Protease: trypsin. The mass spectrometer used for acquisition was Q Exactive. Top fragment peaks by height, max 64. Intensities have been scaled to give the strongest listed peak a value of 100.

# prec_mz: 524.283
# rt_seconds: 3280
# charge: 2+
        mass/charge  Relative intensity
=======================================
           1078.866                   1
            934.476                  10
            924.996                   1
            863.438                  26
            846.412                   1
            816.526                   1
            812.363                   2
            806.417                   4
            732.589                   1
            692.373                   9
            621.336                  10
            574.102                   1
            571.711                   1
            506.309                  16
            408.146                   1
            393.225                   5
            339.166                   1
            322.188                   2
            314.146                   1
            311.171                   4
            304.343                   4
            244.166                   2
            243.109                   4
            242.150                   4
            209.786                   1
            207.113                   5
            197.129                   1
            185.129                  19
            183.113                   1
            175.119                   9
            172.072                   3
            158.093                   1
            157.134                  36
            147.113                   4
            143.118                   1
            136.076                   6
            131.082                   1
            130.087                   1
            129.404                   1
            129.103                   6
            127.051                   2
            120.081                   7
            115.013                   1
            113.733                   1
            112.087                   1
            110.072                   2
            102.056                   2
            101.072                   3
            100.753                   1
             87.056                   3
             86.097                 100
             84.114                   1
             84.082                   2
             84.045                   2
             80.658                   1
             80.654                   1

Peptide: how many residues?
Peptide length = 10 residues.

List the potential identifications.
LAGNADLAFR (prob. 99%)

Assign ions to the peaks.
86.10 = Imm-L/I, 87.06 = Imm-N, 112.09 = Imm-R-NH3, 120.08 = Imm-F, 157.13 = a2, 158.09 = y1-NH3, 172.07 = GN internal, 175.12 = y1, 185.13 = b2, 242.15 = b3, 243.11 = AGN internal, 311.17 = y5++, 314.15 = AGNA internal, 322.19 = y2, 339.17 = b4-NH3, 393.23 = y3, 506.31 = y4, 621.34 = y5, 692.37 = y6, 806.42 = y7, 846.41 = y8-NH3, 863.44 = y8, 934.48 = y9

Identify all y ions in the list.
y1, y2, y3, y4, y5, y6, y7, y8 and y9.